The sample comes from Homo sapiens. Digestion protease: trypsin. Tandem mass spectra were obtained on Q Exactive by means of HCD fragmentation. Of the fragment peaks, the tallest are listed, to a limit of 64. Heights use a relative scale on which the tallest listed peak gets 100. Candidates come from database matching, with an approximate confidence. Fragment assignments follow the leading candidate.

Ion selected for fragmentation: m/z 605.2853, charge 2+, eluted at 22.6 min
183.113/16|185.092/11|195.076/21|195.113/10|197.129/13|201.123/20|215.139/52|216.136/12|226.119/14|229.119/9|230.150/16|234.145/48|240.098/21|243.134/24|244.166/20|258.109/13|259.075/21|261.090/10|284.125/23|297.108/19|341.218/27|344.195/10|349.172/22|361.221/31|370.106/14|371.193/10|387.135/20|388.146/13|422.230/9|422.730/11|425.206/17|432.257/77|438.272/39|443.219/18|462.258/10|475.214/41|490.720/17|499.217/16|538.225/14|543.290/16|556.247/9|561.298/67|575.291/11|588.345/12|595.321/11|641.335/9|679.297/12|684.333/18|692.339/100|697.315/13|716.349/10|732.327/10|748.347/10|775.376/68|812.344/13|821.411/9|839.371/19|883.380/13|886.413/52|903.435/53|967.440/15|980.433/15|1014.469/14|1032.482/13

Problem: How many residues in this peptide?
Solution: It has 10 residues.

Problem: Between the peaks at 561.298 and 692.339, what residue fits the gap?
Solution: Measured gap 131.041 versus residue mass 131.040: a match to methionine (M).

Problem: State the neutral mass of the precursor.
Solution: Neutral mass: 1208.556 Da; formula: (m/z − 1.00728) × 2.

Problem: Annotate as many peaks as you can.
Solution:
m/z 361.221: y3
m/z 432.257: y4
m/z 561.298: y5
m/z 692.339: y6
m/z 839.371: y7
m/z 967.440: y8
m/z 243.134: b2
m/z 371.193: b3
m/z 344.195: y3-17
m/z 543.290: y5-18
m/z 775.376: y7-64
m/z 903.435: y8-64
m/z 475.214: y8-18^2+
m/z 1032.482: y9-64
m/z 215.139: a2

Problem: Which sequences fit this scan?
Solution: LEQM[+15.9949]MEASVR (98%)

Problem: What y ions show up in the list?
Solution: y3, y4, y5, y6, y7 and y8.

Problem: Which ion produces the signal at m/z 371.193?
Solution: m/z 371.193 represents b3, namely the first 3 residues (LEQ), charge 1+.

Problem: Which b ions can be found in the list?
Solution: b2 and b3.